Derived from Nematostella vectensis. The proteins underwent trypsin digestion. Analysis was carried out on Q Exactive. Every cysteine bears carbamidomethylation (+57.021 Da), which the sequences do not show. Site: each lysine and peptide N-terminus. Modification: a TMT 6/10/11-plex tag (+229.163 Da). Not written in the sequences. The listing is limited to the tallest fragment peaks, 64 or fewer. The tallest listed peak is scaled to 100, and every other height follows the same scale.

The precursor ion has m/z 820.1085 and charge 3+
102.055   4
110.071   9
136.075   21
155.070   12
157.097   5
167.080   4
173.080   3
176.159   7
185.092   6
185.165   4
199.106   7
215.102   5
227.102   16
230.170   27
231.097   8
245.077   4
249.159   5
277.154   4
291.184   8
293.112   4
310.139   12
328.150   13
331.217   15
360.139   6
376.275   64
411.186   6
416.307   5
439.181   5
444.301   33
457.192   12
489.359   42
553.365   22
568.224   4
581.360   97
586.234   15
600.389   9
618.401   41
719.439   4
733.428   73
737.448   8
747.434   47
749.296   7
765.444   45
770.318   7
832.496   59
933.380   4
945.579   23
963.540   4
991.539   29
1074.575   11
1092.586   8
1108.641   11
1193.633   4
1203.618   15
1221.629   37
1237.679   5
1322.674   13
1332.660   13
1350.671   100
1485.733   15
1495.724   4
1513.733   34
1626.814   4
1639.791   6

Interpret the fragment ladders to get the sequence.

From precursor m/z 820.1085 and charge 3+, the neutral mass comes to 2457.304 Da.

In the y series, reading runs from the C-terminus and begins at water plus a proton (19.018):
y1 376.275: +357.257 = K(+229.16)
y2 489.359: +113.084 = L/I
y3 618.401: +129.042 = E
y4 733.428: +115.027 = D
y5 832.496: +99.068 = V
y6 945.579: +113.083 = L/I
y7 1108.641: +163.062 = Y
y8 1237.679: +129.038 = E
Whole peptide (MH+) minus the last y ion: 1220.63 = a stretch of undetermined residues

b ladder, starting at 1.007 for a proton, read from the N-terminus:
b1 331.217: +330.210 = T with the terminal +229.16
b2 444.301: +113.084 = L/I
b3 581.360: +137.059 = H
b5 765.444: +184.084 = a gap consistent with P + S
b7 991.539: +226.095 = a gap consistent with E + P
b8 1092.586: +101.047 = T
b9 1221.629: +129.043 = E
b10 1350.671: +129.042 = E
b11 1513.733: +163.062 = Y
b12 1626.814: +113.081 = L/I

Putting the steps together: TLH<184.084><226.095>TEEYLVDELK. This is not a full sequence. Read L as L or I.

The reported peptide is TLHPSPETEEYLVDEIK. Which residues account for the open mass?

184.084 = PS (calculated 184.085)
226.095 = PE (calculated 226.095)
Peptide mass: 2457.304 Da (calculated).

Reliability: 0.99
Explained peaks:
y1	376.275
y2	489.359
y3	618.401
y4	733.428
y5	832.496
y6	945.579
y7	1108.641
y8	1237.679
b1	331.217
b2	444.301
b3	581.360
b3++	291.184
b5	765.444
b7	991.539
b8	1092.586
b9	1221.629
b10	1350.671
b11	1513.733
b12	1626.814
y3-H2O	600.389
b5-H2O	747.434
b8-H2O	1074.575
b9-H2O	1203.618
b10-H2O	1332.660
b11-H2O	1495.724
a2	416.307
a3	553.365
a5	737.448
a7	963.540
a9	1193.633
a10	1322.674
a11	1485.733
PS-CO internal	157.097
PS-H2O internal	167.080
PS internal	185.092
PE-CO internal	199.106
VD internal	215.102
PE internal	227.102
ET internal	231.097
DE internal	245.077
YL-CO internal	249.159
YL internal	277.154
EY internal	293.112
PET-H2O internal	310.139
PET internal	328.150
ETE internal	360.139
PSPE internal	411.186
PETE internal	457.192
PETEE internal	586.234
PETEEY internal	749.296
imm E	102.055
imm H	110.071
imm Y	136.075
cleaved tag	230.170